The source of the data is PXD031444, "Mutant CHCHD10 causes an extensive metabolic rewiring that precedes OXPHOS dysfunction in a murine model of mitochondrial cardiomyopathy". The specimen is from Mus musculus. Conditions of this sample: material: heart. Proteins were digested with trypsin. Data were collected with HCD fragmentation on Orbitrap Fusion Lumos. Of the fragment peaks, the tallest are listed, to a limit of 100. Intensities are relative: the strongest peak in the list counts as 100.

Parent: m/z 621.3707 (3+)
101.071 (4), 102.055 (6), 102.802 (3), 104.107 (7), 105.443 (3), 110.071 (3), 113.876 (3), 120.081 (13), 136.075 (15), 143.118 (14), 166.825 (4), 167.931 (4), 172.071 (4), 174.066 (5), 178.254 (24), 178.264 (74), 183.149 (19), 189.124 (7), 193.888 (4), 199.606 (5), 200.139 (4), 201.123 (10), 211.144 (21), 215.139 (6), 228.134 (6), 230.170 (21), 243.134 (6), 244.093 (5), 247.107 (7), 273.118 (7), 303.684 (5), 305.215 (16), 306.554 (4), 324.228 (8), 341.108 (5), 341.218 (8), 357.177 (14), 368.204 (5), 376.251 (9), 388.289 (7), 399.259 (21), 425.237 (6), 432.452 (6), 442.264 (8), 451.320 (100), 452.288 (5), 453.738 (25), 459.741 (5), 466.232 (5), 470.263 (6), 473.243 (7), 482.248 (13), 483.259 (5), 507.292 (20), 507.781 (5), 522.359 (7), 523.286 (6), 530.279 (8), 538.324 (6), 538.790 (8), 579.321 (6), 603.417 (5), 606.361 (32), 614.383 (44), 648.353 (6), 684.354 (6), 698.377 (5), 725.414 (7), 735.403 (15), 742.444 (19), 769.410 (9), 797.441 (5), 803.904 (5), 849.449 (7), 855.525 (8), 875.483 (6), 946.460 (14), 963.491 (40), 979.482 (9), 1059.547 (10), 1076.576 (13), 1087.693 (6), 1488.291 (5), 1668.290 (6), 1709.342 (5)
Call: LENLIDVPLIQYK[+304.2071]
Reliability: 99%
Molecular formula: C81[13C]7H145N17[15N]2O24
Calculated monoisotopic mass: 1861.0885 Da
Share of listed intensity explained: 31%
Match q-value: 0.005
Protein: Transcription elongation factor, mitochondrial (Tefm, Q5SSK3)
Residues: 115-127
Species: Mus musculus
Explained peaks: y1 +K[+304.2071] = 451.32, y2 +Y = 614.38, y3 +Q = 742.44, y4 +I = 855.53, b2 +LE = 243.13, b3 +N = 357.18, b4 +L = 470.26, b6 +ID = 698.38, b7 +V = 797.44, y3-NH3 = 725.41, a2 = 215.14, a4 = 442.26, int. PLI = 324.23, int. NLI = 341.22, int. IDVP = 425.24, int. PLIQ = 452.29, imm Q = 101.07, imm E = 102.06, imm Y = 136.08, intact tag = 305.22